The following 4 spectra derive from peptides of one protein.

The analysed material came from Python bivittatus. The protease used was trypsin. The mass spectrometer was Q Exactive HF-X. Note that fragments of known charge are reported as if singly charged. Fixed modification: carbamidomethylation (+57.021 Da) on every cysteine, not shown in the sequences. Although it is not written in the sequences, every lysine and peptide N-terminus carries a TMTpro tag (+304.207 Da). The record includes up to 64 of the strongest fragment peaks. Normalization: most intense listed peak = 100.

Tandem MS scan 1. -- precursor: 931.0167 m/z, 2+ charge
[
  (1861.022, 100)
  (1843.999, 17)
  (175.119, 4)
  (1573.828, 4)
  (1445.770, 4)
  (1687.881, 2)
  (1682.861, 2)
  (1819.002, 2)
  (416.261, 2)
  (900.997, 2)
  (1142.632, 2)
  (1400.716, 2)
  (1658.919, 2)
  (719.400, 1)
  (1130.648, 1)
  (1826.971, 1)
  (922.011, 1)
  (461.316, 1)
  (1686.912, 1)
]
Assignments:
mz,ion
175.119,y1
416.261,y3
461.316,b1
719.400,b3
922.011,precursor-H2O 2+
1130.648,b7
1142.632,y9
1400.716,y11
1445.770,b9
1573.828,b10
1658.919,a11
1686.912,b11
1861.022,precursor
Best match: REELIANWEQIR (99%)

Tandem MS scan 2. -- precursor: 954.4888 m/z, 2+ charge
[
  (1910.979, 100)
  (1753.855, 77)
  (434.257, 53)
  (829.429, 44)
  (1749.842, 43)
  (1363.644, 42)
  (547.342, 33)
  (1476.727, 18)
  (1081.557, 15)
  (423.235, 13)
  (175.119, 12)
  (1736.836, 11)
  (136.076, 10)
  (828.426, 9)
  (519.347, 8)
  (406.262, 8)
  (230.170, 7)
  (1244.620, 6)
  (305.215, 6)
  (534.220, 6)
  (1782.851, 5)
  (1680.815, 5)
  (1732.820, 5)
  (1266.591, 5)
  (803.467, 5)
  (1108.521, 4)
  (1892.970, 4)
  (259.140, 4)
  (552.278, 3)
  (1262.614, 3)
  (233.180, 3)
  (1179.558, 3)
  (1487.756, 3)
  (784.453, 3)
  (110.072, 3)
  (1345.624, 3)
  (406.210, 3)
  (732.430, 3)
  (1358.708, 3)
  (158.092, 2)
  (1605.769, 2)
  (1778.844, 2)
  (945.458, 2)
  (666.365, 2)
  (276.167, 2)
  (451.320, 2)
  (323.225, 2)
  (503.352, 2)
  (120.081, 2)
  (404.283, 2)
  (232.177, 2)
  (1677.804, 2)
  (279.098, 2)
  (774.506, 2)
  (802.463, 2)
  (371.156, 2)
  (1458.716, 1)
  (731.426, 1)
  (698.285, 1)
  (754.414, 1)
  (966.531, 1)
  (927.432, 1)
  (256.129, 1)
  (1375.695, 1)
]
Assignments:
mz,ion
120.081,imm. F
136.076,imm. Y
158.092,y1-NH3
175.119,y1
256.129,internal PSA
259.140,y2-NH3
276.167,y2
305.215,whole tag
406.210,y3-NH3
406.262,a1
423.235,y3
434.257,b1
519.347,a2
534.220,internal PSAYD
547.342,b2
552.278,y4
731.426,b4
784.453,b5-H2O
802.463,b5
828.426,y6
Best match: ELPSAYDYIEFTR (99%)

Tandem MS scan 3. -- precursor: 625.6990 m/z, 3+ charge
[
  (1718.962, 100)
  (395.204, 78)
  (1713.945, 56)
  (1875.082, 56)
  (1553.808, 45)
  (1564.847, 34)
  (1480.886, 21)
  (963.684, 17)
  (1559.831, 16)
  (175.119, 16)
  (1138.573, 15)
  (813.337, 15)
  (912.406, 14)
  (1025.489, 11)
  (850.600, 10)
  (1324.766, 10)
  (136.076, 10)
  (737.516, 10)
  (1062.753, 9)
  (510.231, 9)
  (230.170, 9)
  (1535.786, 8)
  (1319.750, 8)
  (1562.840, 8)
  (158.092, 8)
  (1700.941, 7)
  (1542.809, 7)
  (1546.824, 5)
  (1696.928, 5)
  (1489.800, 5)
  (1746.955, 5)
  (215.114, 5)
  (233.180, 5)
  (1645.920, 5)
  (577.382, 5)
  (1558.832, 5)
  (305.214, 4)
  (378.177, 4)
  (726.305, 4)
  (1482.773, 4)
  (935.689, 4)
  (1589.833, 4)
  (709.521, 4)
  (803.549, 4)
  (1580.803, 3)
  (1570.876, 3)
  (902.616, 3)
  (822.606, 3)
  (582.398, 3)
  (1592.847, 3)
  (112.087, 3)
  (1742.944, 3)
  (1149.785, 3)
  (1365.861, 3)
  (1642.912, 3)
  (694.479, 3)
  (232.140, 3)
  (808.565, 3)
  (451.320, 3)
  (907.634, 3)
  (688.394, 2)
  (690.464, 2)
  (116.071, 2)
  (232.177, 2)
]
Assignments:
mz,ion
112.087,imm. R-NH3
136.076,imm. Y
158.092,y1-NH3
175.119,y1
215.114,y2-NH3
232.140,y2
305.214,whole tag
378.177,y3-NH3
395.204,y3
510.231,y4
709.521,a1
726.305,y6
737.516,b1
813.337,y7
822.606,a2
850.600,b2
912.406,y8
935.689,a3
963.684,b3
1025.489,y9
1062.753,b4
1138.573,y10
1149.785,b5
1365.861,b7
1480.886,b8
1875.082,precursor
Best match: KLLVSSEDYGR (99%)

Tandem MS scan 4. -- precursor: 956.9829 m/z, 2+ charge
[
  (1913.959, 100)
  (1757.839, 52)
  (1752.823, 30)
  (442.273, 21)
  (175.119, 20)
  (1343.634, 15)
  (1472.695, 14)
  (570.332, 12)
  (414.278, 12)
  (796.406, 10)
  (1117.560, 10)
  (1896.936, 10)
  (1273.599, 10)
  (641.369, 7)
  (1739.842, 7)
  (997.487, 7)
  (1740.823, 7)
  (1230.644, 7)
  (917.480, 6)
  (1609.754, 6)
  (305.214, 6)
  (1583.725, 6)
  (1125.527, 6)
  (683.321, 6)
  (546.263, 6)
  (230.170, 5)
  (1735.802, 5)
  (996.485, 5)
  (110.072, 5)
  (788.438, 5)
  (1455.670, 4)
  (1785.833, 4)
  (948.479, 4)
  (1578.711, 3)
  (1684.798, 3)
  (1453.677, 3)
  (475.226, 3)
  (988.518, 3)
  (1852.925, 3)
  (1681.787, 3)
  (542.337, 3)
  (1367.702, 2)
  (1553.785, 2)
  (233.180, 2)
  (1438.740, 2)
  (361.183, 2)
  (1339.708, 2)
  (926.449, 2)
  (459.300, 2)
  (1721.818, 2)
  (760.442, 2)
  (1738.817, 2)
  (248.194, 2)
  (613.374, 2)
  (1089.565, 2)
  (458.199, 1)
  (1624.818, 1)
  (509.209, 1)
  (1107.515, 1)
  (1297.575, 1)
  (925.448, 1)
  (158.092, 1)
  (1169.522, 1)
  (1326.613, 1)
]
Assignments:
mz,ion
110.072,imm. H
158.092,y1-NH3
175.119,y1
305.214,whole tag
361.183,y3
414.278,a1
442.273,b1
458.199,y4-NH3
475.226,y4
542.337,a2
546.263,y5
570.332,b2
613.374,a3
641.369,b3
683.321,y6
760.442,a4
788.438,b4
796.406,y7
917.480,b5
925.448,y8
988.518,b6
996.485,y9
1089.565,a7
1107.515,y10-H2O
1117.560,b7
1125.527,y10
1230.644,b8
1326.613,y12-NH3
1339.708,a9
1343.634,y12
1367.702,b9
1438.740,b10
1453.677,y13-H2O
1721.818,b13-NH3
Best match: HQAFEAELHANADR (99%)

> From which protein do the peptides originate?
Spectrin alpha chain, non-erythrocytic 1 (SPTAN1, A0A9F2WB58).